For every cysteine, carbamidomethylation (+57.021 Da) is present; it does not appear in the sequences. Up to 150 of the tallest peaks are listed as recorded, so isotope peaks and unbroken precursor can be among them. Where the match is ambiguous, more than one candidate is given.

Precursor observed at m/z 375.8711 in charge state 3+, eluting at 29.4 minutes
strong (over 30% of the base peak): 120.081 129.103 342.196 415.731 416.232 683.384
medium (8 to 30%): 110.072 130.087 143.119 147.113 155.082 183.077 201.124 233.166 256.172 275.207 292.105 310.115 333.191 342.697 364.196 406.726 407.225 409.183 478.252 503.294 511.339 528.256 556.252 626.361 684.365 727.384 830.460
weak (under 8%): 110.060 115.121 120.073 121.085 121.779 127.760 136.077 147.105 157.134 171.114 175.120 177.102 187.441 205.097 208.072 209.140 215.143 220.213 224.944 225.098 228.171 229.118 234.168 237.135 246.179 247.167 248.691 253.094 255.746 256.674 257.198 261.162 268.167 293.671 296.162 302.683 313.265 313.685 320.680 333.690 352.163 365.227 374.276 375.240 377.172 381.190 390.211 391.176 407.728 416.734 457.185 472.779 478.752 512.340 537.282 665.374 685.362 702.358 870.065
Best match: (pyro)-QALFGDHVKK 0.99
Modifications: cyclisation to pyroglutamate on the N-terminus
Mass error: -5.7 ppm
Explained intensity: 74%
Bonds covered: 7 of 9
Taxon: Homo sapiens
Measured neutral mass: 1124.591 Da
Order taken from the database: Q1-A2, H7-V8
Assigned peaks:
imm. H	110.072
imm. F	120.081
imm. F+i	121.085
y1-18	129.103
y1-17	130.087
y1	147.113
a2	155.082
internal-FG-28	177.102
b2	183.077
internal-FG	205.097
internal-HV-28	209.140
internal-DH-28	225.098
internal-VK	228.171
internal-LF-28	233.166
internal-LF-28+i	234.168
internal-HV	237.135
internal-DH	253.094
y4(2+)	256.172
y4(2+)+i	256.674
y2-18	257.198
internal-LF	261.162
a3	268.167
y2	275.207
b3	296.162
internal-GDH	310.115
y5(2+)	313.685
y6-18(2+)	333.191
y6-18(2+)+i	333.690
y6(2+)	342.196
y6(2+)+i	342.697
internal-DHV	352.163
y7-18(2+)	406.726
y7-18(2+)+i	407.225
y7-18(2+)+2i	407.728
internal-GDHV	409.183
y7(2+)	415.731
y7(2+)+i	416.232
y7(2+)+2i	416.734
internal-FGDH	457.185
y4	511.339
y4+i	512.340
y5	626.361
y6-18	665.374
y6	683.384
y7	830.460

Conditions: The biological material was derived from Homo sapiens. Proteolysis was carried out with trypsin. Fragmentation by HCD.